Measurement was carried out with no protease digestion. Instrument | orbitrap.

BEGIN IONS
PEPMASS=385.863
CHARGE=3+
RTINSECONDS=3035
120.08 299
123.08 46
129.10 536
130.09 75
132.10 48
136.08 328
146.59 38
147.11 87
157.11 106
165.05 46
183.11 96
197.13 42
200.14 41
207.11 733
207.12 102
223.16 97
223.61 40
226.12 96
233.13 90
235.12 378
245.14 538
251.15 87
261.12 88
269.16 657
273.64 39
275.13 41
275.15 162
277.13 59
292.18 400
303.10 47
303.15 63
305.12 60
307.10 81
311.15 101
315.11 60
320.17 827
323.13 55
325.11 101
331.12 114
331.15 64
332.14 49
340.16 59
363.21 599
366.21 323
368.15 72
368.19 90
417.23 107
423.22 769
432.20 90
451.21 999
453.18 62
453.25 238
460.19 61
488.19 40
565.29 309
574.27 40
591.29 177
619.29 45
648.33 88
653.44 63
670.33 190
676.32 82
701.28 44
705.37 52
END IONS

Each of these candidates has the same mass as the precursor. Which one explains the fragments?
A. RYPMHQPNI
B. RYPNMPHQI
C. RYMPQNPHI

Answer C: RYMPQNPHI.

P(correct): 99%
Assigned peaks: 132.10 is y1 +I | 269.16 is y2 +H | 366.21 is y3 +P | 705.37 is y6 +PQN | 320.17 is b2 +RY | 451.21 is b3 +M | 676.32 is b5 +PQ | 251.15 is y2-H2O | 591.29 is y5-NH3 | 303.15 is b2-NH3 | 292.18 is a2 | 423.22 is a3 | 648.33 is a5 | 207.12 is internal PH-CO | 226.12 is internal PQ | 235.12 is internal PH | 340.16 is internal PQN | 136.08 is immonium Y